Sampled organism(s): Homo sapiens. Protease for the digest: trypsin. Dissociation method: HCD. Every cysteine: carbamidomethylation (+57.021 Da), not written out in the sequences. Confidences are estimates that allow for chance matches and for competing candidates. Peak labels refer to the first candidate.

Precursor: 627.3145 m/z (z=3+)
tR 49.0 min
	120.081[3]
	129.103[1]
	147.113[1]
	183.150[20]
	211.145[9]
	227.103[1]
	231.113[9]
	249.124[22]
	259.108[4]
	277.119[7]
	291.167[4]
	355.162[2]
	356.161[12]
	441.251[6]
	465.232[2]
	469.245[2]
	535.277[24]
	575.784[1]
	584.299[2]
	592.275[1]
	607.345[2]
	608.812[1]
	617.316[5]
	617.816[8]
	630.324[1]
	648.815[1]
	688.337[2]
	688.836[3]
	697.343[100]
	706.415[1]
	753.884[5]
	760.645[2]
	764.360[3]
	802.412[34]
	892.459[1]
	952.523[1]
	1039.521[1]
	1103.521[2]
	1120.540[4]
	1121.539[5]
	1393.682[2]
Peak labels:
ion	m/z
y1 +K	147.113
y3 +GS	291.167
y5 +WD	592.275
y7 +TA	764.360
y8 +K	892.459
y9 +F	1039.521
y11^2+ +EQ	648.815
y12 +P	1393.682
y12^2+	697.343
y13^2+ +I	753.884
y14^2+ +P	802.412
y14^3+	535.277
y15^3+ +F	584.299
b2 +EF	277.119
y1-18	129.103
y10-17^2+	575.784
y12-18^2+	688.337
y12-17^2+	688.836
b2-18	259.108
b3-18	356.161
b4-18	469.245
a2	249.124
int(PI-28)	183.150
int(PI)	211.145
int(PE)	227.103
int(PEQ)	355.162
int(PEQFK)	630.324
F immonium	120.081
Peptide: EFPIPEQFKTAWDGSK, 99%
Elemental formula: C88H126N20O26; Theoretical neutral mass: 1878.9152 Da; Precursor error: +3.4 ppm; Share of listed intensity explained: 85%; Bond coverage: 11 of 15; Source protein: Adenylyl cyclase-associated protein 2 (CAP2, P40123); Residues: 452-467; Residues whose order the peaks leave open: E6-Q7, T10-A11, W12-D13, G14-S15